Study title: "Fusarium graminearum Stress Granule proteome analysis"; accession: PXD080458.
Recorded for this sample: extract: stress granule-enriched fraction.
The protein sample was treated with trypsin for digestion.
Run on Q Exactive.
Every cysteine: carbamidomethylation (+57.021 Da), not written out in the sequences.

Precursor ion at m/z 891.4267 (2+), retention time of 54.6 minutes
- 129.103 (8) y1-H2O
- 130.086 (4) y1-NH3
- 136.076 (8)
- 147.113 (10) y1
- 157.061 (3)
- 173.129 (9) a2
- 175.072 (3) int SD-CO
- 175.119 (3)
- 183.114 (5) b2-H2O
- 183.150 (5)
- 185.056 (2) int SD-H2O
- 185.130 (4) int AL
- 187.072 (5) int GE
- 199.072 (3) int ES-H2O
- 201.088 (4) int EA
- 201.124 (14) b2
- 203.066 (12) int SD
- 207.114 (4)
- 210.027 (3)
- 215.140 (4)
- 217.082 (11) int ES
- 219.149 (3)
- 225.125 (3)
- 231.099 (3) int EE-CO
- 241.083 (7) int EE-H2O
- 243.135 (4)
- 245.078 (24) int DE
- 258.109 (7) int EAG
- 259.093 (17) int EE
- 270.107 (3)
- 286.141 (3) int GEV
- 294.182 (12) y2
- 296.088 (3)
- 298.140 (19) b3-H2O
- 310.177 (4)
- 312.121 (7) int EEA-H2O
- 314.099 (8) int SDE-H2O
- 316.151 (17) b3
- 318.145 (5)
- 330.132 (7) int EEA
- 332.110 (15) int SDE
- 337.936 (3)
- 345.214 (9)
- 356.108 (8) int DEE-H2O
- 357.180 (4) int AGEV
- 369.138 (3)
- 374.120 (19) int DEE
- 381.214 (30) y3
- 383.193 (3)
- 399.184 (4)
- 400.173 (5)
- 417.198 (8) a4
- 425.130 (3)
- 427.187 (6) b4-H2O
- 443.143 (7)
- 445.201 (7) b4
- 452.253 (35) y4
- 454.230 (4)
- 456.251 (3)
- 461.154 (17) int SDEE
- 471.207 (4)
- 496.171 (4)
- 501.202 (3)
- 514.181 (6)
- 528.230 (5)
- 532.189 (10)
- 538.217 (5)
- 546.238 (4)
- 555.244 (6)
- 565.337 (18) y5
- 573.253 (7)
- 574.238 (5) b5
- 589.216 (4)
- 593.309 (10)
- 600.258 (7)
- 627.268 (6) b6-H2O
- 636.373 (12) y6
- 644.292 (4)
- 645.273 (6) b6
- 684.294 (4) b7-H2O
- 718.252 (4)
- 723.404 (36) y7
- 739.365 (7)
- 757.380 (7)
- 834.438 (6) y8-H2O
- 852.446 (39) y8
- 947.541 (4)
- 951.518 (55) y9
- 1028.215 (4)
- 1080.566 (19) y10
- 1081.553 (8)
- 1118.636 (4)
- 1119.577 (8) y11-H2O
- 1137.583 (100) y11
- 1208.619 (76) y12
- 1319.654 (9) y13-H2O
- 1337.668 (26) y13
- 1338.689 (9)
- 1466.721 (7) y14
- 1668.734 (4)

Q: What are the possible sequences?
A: LSDEEAGEVESALASFK
Probability: 99%

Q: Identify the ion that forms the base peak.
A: The peak at m/z 1137.583 is the ion y11, which here means the last 11 residues (GEVESALASFK), charge 1+.